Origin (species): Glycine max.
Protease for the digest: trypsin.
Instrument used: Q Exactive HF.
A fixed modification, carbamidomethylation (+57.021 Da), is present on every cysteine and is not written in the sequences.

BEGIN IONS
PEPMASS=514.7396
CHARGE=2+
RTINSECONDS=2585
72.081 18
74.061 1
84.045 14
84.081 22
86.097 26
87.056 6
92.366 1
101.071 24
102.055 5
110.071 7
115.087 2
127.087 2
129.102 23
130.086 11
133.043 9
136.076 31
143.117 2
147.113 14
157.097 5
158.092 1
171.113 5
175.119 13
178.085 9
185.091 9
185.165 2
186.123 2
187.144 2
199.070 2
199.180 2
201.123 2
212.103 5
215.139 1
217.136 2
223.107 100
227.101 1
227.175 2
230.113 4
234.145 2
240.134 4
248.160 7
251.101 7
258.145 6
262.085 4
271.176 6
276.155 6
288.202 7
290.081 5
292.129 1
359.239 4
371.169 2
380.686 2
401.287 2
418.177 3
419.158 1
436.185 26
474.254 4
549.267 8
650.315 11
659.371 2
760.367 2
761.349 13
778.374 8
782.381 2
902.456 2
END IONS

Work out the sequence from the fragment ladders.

In neutral form, the 2+ precursor at m/z 514.7396 has a mass of 1027.465 Da.

With water plus a proton (19.018) as the starting point, the y ladder from the C-terminus reads:
y1 147.113: +128.095 = K
y2 276.155: +129.042 = E
y3 436.185: +160.030 = C(+57.02)
y4 549.267: +113.082 = L/I
y5 650.315: +101.048 = T
y6 778.374: +128.059 = Q
Whole peptide (MH+) minus the last y ion: 250.10 = maybe S + Y; order not shown

Sequence with mass gaps: {250.10}QTLCEK. Read L as L or I.

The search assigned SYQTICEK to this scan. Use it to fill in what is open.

250.10: SY, 250.095 by calculation
Its calculated mass is 1027.464 Da, and the precursor gives 1027.465.

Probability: 99%
Assigned peaks:
74.061: Imm-T
84.045: Imm-E-H2O
84.081: Imm-K-NH3
86.097: Imm-L/I
101.071: Imm-Q
102.055: Imm-E
129.102: y1-H2O+
130.086: y1-NH3+
133.043: Imm-C(cam)
136.076: Imm-Y
147.113: y1+
187.144: int(TI-CO)
212.103: int(QT-H2O)
215.139: int(TI)
223.107: a2+
230.113: int(QT)
251.101: b2+
258.145: y2-H2O+
262.085: int(CE-CO)
276.155: y2+
290.081: int(CE)
292.129: int(YQ)
380.686: y6-H2O++
418.177: y3-H2O+
419.158: y3-NH3+
436.185: y3+
549.267: y4+
650.315: y5+
760.367: y6-H2O+
761.349: y6-NH3+
778.374: y6+